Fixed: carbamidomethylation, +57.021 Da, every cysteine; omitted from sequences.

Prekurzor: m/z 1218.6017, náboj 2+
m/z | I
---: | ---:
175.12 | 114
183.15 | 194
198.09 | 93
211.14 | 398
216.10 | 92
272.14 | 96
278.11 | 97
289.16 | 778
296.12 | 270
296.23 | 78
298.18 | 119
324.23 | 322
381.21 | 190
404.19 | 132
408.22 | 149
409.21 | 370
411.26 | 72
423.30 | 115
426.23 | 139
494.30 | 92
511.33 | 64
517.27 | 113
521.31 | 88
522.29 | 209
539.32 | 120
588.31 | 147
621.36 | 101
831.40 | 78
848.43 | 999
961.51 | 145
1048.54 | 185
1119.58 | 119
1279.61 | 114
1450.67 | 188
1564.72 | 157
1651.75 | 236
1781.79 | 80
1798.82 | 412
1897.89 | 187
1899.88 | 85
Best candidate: QSPLIVFSNGNCASLPYALDNR, near certain
PTMs: only the fixed ones
Elemental formula: C106H166N30O34S
Calculated mass: 2435.1903 Da
Matched intensity: 93%
Neutral mass: 2435.189 Da
Residues whose order the peaks leave open: Q1-S2, P3-L4, G10-N11, P16-Y17
Assigned peaks: 175.12: y1+; 289.16: y2+; 404.19: y3+; 517.27: y4+; 588.31: y5+; 848.43: y7+; 961.51: y8+; 1048.54: y9+; 1119.58: y10+; 1279.61: y11+; 1450.67: y13+; 1564.72: y14+; 1651.75: y15+; 1798.82: y16+; 1897.89: y17+; 216.10: b2+; 426.23: b4+; 539.32: b5+; 272.14: y2-NH3+; 831.40: y7-NH3+; 1781.79: y16-NH3+; 198.09: b2-H2O+; 296.12: b3-NH3+; 408.22: b4-H2O+; 409.21: b4-NH3+; 521.31: b5-H2O+; 522.29: b5-NH3+; 621.36: b6-NH3+; 511.33: a5+; 183.15: int. PL-CO; 211.14: int. PL; 298.18: int. SPL; 324.23: int. PLI; 411.26: int. SPLI; 423.30: int. PLIV

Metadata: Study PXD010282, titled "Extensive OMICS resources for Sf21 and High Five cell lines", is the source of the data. The study covers Spodoptera frugiperda and Trichoplusia ni. Sample conditions: strain: Sf21; material: cells; extract: tryptic peptides, high pH reversed-phase prefractionated; method: MaxQuant Andromeda peak list, HCD FTMS. Enzymatic digestion was performed using trypsin. Peaks come from MaxQuant's processed lists, in which most multiply charged fragments are given as 1+.